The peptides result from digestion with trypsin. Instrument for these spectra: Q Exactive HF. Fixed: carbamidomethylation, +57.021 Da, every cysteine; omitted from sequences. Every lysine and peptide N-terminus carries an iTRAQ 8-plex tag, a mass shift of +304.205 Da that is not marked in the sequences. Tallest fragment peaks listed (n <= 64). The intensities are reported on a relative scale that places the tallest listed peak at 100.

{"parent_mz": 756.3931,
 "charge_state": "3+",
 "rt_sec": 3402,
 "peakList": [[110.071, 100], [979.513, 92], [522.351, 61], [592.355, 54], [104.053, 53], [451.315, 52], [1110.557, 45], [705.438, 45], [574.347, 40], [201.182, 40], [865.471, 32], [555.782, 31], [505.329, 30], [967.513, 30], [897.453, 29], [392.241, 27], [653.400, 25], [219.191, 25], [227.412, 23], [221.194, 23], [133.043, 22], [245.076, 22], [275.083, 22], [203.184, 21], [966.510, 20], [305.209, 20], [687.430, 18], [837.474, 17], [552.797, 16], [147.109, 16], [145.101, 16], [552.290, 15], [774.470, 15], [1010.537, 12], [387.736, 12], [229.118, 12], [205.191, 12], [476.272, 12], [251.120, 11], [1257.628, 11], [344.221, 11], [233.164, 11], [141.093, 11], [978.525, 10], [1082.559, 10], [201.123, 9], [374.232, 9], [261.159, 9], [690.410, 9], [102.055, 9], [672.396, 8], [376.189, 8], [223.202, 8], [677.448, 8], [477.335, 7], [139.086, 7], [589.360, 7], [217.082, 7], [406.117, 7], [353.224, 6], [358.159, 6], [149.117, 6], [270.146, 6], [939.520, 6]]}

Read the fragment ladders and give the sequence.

Precursor (3+) at m/z 756.3931: neutral mass 2266.157 Da.

The y series goes from the C-terminus, and its starting value is water plus a proton (19.018):
y1 451.315: +432.297 = K(+304.21)
y2 522.351: +71.036 = A
y3 653.400: +131.049 = M
y5 897.453: +244.053 = a gap that fits D + E (order open)
y6 1010.537: +113.084 = L/I
Step from the final y ion to the whole peptide (MH+): 1256.63 = a gap that this step does not resolve

Reading the b ions from the N-terminus, with a proton (1.007) as the start:
b1 392.241: +391.234 = S with the terminal +304.21
b2 505.329: +113.088 = L/I
b3 592.355: +87.026 = S
b4 705.438: +113.083 = L/I
b5 865.471: +160.033 = C(+57.02)
b6 979.513: +114.042 = N
b7 1110.557: +131.044 = M
b8 1257.628: +147.071 = F

From these steps alone: SLSLCNMFL{244.053}MAK. Any L could be I.

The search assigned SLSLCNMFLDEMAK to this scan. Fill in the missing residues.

- DE: calculated 244.070, observed 244.053
Whole peptide: calculated 2266.162 Da, measured 2266.157.

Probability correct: 0.99
Explained peaks: immonium E 102.055; immonium M 104.053; immonium C(cam) 133.043; int(LS) 201.123; int(DE-28) 217.082; int(LD) 229.118; int(FL-28) 233.164; int(DE) 245.076; int(FL) 261.159; tag ion 305.209; int(LDE) 358.159; b1 392.241; int(CNM) 406.117; y1 451.315; a2 477.335; b2 505.329; y2 522.351; b3-18 574.347; b3 592.355; y3 653.400; a4 677.448; b4-18 687.430; b4 705.438; a5 837.474; b5 865.471; y5 897.453; b6 979.513; y6 1010.537; a7 1082.559; b7 1110.557; b8 1257.628